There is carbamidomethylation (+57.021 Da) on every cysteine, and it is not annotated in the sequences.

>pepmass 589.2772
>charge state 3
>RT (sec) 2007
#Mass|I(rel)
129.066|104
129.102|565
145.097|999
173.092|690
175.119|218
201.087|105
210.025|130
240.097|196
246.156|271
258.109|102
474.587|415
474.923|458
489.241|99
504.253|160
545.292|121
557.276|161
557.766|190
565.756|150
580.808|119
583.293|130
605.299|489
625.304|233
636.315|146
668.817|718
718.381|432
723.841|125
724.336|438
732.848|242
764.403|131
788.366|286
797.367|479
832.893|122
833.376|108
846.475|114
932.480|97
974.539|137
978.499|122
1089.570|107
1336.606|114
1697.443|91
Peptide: TAEQSCDQKLTNTNR
ID confidence: 99%
Molecular formula: C68H116N24O29S
Mass error: +2.1 ppm
Cleavages seen: 12 of 14
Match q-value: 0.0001
Source protein: E3 ubiquitin-protein ligase UHRF1 (UHRF1, Q96T88)
Location: 492-506
Measured neutral mass: 1764.810 Da
Order not shown by the fragments: N12-N14
Annotated peaks:
175.119 y1
504.253 y4
605.299 y5
718.381 y6
846.475 y7
974.539 y8
1089.570 y9
545.292 y9²⁺
625.304 y10²⁺
668.817 y11²⁺
732.848 y12²⁺
797.367 y13²⁺
832.893 y14²⁺
173.092 b2
723.841 y12-H2O²⁺
724.336 y12-NH3²⁺
788.366 y13-H2O²⁺
145.097 a2
201.087 internal-AE
240.097 internal-EQ-H2O
258.109 internal-EQ

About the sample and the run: Species listed for the study: Homo sapiens and Mus musculus. Protein cleavage by trypsin. Mass spectrometer: Q Exactive.